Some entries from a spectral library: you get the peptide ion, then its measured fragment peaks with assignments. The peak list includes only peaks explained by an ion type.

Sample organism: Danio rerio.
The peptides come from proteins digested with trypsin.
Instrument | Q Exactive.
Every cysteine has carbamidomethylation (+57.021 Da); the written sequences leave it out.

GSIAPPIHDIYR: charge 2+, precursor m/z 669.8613
110.071	18	H immonium
136.076	42	Y immonium
173.128	11	SI-CO internal
175.119	20	y1
201.123	9	SI internal
240.134	66	b3-H2O
258.144	31	b3
329.182	8	b4
451.268	11	y3
457.247	22	y7^2
505.774	92	y8^2
703.352	15	y5
816.436	8	y6
913.487	44	y7
1010.540	100	y8
1081.585	11	y9
How sure: very high